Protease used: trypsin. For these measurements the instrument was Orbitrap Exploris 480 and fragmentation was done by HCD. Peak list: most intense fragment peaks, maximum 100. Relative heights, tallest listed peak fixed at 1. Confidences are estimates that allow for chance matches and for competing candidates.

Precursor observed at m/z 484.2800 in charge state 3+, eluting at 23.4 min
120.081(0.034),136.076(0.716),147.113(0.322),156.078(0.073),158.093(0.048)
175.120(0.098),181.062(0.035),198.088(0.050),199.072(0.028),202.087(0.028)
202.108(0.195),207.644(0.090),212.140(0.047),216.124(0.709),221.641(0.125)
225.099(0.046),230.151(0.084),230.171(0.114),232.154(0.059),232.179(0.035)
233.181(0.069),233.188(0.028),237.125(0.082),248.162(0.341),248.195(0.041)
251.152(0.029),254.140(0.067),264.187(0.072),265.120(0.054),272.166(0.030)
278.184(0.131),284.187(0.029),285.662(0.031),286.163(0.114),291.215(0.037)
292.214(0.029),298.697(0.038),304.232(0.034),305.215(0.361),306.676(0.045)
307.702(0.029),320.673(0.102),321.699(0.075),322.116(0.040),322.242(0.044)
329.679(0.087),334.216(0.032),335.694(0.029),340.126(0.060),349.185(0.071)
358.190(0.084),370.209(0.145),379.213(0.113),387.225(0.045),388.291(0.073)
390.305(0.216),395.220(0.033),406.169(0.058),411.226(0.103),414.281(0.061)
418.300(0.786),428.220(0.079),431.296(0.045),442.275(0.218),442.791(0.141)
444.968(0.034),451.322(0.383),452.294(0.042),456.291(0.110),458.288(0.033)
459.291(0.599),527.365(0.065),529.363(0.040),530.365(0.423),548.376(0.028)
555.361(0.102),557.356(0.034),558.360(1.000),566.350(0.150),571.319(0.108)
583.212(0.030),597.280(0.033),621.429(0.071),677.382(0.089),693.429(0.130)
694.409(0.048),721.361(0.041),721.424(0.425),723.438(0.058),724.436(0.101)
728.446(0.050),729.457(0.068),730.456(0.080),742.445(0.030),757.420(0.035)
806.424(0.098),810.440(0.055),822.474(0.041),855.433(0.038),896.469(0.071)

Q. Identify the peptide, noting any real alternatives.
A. [+304.2071]-LHSDQDK[+304.2071], probability 98%

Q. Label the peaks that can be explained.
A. {"278.18": "b2²⁺", "305.22": "tag ion", "321.70": "b3²⁺", "370.21": "b4-H2O²⁺", "379.21": "b4²⁺", "390.31": "a1", "418.30": "b1", "451.32": "y1", "527.37": "a2", "555.36": "b2", "566.35": "y2", "677.38": "y3-NH3", "694.41": "y3", "757.42": "b4", "896.47": "y5"}

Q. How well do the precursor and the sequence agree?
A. m/z calculated: 484.2764. Resulting error: +7.5 ppm.

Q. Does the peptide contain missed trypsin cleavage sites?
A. The peptide contains none.